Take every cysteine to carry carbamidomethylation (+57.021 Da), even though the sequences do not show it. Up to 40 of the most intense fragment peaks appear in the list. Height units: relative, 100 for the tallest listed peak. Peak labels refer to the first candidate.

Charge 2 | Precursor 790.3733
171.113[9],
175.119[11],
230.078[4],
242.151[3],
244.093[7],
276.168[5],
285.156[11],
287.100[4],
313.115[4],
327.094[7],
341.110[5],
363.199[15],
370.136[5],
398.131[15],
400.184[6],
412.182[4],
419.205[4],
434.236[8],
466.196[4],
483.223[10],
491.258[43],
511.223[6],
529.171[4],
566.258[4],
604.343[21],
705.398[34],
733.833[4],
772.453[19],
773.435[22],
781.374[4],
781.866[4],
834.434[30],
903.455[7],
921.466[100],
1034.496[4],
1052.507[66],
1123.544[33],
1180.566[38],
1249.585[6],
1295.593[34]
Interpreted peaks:
175.12 → y1
276.17 → y2
363.20 → y3
434.24 → y4
491.26 → y5
604.34 → y6
705.40 → y7
834.43 → y8
921.47 → y9
1052.51 → y10
1123.54 → y11
1180.57 → y12
1295.59 → y13
733.83 → y15++
171.11 → b2
285.16 → b3
400.18 → b4
903.46 → y9-H2O
1034.50 → y10-H2O
781.37 → parent-H2O++
781.87 → parent-NH3++
230.08 → int. NN[Deamidated]
242.15 → int. LGA
244.09 → int. N[Deamidated]GA
287.10 → int. GNN[Deamidated]
Candidate sequences:
* LGNN[Deamidated]GAMSETLGASTR, probability 99%
Modified residues: deamidation on N4
Formula: C62H106N20O26S
Explained intensity: 81%
Backbone bonds with an ion: 15 of 15
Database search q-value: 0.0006
Protein: Putative membrane protein (PBR_0437, D8DUF7)
Protein positions: 169-184
Organism: Segatella baroniae
Observed mass: 1578.732 Da

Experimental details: The biological source of the sample is Segatella baroniae B14. Recorded for this sample: strain: B14; material: cells; medium: M2-B. Digest: trypsin. Spectra were acquired by HCD fragmentation; the instrument was Q Exactive HF.